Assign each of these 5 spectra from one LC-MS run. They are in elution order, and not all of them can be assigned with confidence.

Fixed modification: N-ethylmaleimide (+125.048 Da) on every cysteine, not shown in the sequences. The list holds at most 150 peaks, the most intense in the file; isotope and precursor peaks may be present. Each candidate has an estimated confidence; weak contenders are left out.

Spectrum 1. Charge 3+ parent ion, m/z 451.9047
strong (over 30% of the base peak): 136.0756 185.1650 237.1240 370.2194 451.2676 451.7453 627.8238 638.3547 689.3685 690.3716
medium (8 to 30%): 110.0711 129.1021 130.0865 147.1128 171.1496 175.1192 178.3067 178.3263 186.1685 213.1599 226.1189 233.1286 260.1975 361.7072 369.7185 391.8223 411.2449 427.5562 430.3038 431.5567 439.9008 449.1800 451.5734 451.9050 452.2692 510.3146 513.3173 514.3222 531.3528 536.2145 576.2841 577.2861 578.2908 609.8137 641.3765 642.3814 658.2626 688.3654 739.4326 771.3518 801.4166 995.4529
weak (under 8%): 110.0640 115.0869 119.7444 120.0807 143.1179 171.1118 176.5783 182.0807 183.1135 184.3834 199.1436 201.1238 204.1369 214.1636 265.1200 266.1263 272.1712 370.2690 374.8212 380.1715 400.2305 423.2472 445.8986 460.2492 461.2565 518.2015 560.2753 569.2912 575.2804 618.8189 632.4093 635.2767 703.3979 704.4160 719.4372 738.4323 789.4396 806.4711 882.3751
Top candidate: VVDHD[-18.0106]SSTTGLIK, 0.50; else VVD[-18.0106]HDSSTTGLIK, 0.35; else VVDHDS[-18.0106]STTGLIK, 0.05
Matched peaks, taking the likeliest candidate: y1 +K at 147.11, y2 +I at 260.20, y4 +GL at 430.30, y5 +T at 531.35, y6 +T at 632.41, y7 +S at 719.44, y8 +S at 806.47, y11 2+ +DHD[-18.0106] at 578.29, y12 2+ +V at 627.82, b2 +VV at 199.14, b4 2+ +DH at 226.12, b6 +D[-18.0106]S at 635.28, y1-H2O at 129.10, y1-NH3 at 130.09, y8-NH3 at 789.44, y11-H2O 2+ at 569.29, y12-H2O 2+ at 618.82, a2 at 171.15, prec-H2O 3+ at 445.90, prec 3+ at 451.91, int(VDHD[-18.0106]) at 449.18, Imm-H at 110.07

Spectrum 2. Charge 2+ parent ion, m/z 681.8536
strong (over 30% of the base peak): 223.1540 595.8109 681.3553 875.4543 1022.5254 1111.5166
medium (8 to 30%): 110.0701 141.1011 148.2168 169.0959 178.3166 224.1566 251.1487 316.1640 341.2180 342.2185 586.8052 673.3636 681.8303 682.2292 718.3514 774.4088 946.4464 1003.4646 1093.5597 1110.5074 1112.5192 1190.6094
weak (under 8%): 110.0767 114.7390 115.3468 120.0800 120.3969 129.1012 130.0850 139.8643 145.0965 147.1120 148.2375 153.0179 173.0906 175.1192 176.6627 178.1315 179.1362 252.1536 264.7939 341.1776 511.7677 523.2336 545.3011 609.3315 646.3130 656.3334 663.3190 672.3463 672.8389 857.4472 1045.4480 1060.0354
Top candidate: ATPAFTTQNAGGVK, 0.99
Matched peaks: y1 +K at 147.11, y6 at 545.30, y7 +Q at 673.36, y8 +T at 774.41, y9 +T at 875.45, y10 +F at 1022.53, y10 2+ at 511.77, y11 +A at 1093.56, y12 +P at 1190.61, y12 2+ at 595.81, b2 +AT at 173.09, b4 +PA at 341.18, b10 at 1003.46, y1-H2O at 129.10, y1-NH3 at 130.09, y7-NH3 at 656.33, y9-H2O at 857.45, y12-H2O 2+ at 586.81, a2 at 145.10, prec-H2O 2+ at 672.84, int(PA-CO) at 141.10, int(PA) at 169.10, int(PAF) at 316.16, int(PAFTTQ) at 646.31, Imm-F at 120.08

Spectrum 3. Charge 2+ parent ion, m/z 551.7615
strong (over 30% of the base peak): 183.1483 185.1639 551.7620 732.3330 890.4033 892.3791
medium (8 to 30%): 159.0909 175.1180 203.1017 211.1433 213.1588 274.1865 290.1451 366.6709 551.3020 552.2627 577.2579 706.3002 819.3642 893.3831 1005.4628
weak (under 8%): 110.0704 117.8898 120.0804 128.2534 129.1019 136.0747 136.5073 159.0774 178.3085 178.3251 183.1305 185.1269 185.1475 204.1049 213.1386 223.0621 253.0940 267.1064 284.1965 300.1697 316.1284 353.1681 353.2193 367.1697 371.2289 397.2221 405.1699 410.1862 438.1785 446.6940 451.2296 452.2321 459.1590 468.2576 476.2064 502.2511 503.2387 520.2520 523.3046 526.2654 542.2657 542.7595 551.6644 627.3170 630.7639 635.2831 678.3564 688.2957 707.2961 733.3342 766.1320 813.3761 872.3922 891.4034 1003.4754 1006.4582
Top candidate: PLWETADDR, 0.99
Matched peaks: y1 +R at 175.12, y2 +D at 290.15, y3 +D at 405.17, y4 +A at 476.21, y5 +T at 577.26, y6 +E at 706.30, y7 +W at 892.38, y7 2+ at 446.69, y8 +L at 1005.46, y8 2+ at 503.24, b2 +PL at 211.14, b3 +W at 397.22, b4 +E at 526.27, b5 +T at 627.32, b7 +AD at 813.38, y6-H2O at 688.30, y7-NH3 2+ at 438.18, a2 at 183.15, prec-H2O 2+ at 542.76, prec 2+ at 551.76, int(LW) at 300.17, int(WE) at 316.13, Imm-W at 159.09, prec 2+ iso1 at 552.26, y7 iso1 at 893.38, y8 iso1 at 1006.46

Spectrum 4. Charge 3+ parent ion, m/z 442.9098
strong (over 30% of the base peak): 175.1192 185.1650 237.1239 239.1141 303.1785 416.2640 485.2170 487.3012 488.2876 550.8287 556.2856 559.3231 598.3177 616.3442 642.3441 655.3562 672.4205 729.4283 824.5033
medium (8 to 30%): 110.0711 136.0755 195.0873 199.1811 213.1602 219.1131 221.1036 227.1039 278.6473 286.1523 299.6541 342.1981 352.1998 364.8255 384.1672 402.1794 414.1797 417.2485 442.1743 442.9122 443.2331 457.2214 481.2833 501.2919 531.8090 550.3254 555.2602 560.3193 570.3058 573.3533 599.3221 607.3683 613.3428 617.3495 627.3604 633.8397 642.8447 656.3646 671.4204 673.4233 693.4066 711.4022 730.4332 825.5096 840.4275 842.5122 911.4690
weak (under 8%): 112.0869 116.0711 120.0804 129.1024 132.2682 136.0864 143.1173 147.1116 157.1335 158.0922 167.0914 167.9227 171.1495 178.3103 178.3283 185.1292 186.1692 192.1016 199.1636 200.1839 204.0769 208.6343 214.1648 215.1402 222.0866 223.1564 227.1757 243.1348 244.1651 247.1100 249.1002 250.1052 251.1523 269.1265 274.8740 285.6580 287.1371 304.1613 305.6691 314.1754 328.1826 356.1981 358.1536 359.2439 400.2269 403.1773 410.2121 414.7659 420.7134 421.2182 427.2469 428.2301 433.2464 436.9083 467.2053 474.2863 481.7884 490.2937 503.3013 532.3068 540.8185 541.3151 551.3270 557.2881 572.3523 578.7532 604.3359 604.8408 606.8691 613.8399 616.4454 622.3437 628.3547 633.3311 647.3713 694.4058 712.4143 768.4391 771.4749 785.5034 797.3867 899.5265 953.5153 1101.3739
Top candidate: TYT[-18.0106]HIIEAIQR, 0.75; else T[-18.0106]YTHIIEAIQR, 0.10
Matched peaks, taking the likeliest candidate: y1 +R at 175.12, y2 +Q at 303.18, y3 +I at 416.26, y3 2+ at 208.63, y4 +A at 487.30, y5 +E at 616.34, y6 +I at 729.43, y7 +I at 842.51, y8 2+ +H at 490.29, y9 2+ +T[-18.0106] at 531.81, y10 2+ +Y at 613.34, b4 at 485.22, b5 2+ +I at 299.65, b6 2+ +I at 356.20, b7 +E at 840.43, b7 2+ at 420.71, b8 +A at 911.47, y1-NH3 at 158.09, y2-NH3 at 286.15, y7-H2O at 824.50, y8-H2O 2+ at 481.28, y10-H2O 2+ at 604.34, b2-H2O at 247.11, b4-H2O at 467.21, a2 at 237.12, a4 at 457.22, prec-H2O 3+ at 436.91, prec 3+ at 442.91, int(IEA) at 314.18, int(YT[-18.0106]H) at 384.17, Imm-H at 110.07, Imm-R-NH3 at 112.09, Imm-Y at 136.08, b7 2+ iso1 at 421.22, y8-H2O 2+ iso1 at 481.79, y9 2+ iso1 at 532.31, y10-H2O 2+ iso1 at 604.84, y10 2+ iso1 at 613.84, y5 iso1 at 617.35, y6 iso1 at 730.43, y7-H2O iso1 at 825.51

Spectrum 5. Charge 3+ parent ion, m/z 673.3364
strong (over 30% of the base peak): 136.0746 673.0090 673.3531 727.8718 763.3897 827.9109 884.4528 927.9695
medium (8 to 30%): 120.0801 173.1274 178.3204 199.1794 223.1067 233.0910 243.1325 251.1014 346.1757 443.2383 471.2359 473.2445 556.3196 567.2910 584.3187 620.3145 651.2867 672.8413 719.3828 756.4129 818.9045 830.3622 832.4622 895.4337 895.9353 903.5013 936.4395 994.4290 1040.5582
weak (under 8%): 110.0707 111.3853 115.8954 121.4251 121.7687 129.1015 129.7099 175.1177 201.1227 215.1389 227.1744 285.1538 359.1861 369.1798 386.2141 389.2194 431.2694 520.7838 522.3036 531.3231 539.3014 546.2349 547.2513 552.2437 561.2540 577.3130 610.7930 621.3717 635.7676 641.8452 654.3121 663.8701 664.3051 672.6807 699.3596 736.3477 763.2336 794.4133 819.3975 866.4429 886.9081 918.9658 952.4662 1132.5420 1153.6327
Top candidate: YSLEAGDEIHALVFSPNR, 0.99
Matched peaks: y1 +R at 175.12, y3 +PN at 386.21, y4 +S at 473.24, y5 +F at 620.31, y6 +V at 719.38, y7 +L at 832.46, y8 +A at 903.50, y9 +H at 1040.56, y9 2+ at 520.78, y10 +I at 1153.63, y11 2+ +E at 641.85, y12 2+ +D at 699.36, y13 2+ +G at 727.87, y14 2+ +A at 763.39, y15 2+ +E at 827.91, y16 2+ +L at 884.45, y17 2+ +S at 927.97, b2 +YS at 251.10, y15-H2O 2+ at 818.90, y17-H2O 2+ at 918.97, b2-H2O at 233.09, b3-H2O at 346.18, a2 at 223.11, int(SL-CO) at 173.13, int(SL) at 201.12, int(LE-CO) at 215.14, int(LE) at 243.13, Imm-H at 110.07, Imm-F at 120.08, Imm-Y at 136.07

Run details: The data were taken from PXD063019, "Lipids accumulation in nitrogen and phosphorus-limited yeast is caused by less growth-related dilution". Species listed for the study: Yarrowia lipolytica and Rhodotorula toruloides. Sample details: strain: IFO0880; material: cells; method: label-free data-dependent acquisition, Orbitrap Fusion Lumos. Enzyme used for proteolysis: trypsin. Ions fragmented via HCD.